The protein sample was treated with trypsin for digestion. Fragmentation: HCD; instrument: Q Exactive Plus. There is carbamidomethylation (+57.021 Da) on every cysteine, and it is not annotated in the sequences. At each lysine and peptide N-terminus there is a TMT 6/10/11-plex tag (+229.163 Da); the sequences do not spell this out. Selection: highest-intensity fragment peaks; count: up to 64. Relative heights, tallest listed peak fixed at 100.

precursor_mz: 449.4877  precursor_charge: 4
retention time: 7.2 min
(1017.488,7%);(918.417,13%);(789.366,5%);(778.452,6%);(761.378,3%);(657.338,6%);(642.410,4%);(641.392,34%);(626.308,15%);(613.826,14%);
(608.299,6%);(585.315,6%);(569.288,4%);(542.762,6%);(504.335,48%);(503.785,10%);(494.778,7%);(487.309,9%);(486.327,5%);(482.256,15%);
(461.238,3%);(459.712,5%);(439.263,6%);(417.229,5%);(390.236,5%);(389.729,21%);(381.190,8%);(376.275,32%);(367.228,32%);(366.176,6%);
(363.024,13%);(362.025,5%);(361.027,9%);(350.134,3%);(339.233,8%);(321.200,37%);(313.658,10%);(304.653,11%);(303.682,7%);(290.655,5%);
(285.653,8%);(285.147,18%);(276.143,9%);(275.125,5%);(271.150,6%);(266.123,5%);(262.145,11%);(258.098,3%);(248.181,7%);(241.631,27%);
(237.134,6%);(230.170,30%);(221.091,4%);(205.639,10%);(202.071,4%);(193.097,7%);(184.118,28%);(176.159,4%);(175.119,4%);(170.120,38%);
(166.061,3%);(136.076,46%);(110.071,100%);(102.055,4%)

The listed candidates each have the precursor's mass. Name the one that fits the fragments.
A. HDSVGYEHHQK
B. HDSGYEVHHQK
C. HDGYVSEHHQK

B

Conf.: confident, 99%
Explained peaks:
102.055  imm(E)
110.071  imm(H)
136.076  imm(Y)
184.118  b1(2+)
193.097  GY-CO internal
221.091  GY internal
230.170  whole tag
237.134  VH internal
241.631  b2(2+)
266.123  HQ internal
275.125  HH internal
276.143  b3-H2O(2+)
285.147  b3(2+)
304.653  b4-H2O(2+)
313.658  b4(2+)
321.200  y3(2+)
339.233  a1
350.134  GYE internal
366.176  EVH internal
367.228  b1
376.275  y1
389.729  y4(2+)
439.263  y5(2+)
459.712  b6(2+)
482.256  b2
487.309  y2-NH3
494.778  y6-H2O(2+)
503.785  y6(2+)
504.335  y2
569.288  b3
585.315  y7(2+)
608.299  b4-H2O
613.826  y8(2+)
626.308  b4
641.392  y3
657.338  y9(2+)
761.378  a5
778.452  y4
789.366  b5
918.417  b6
1017.488  b7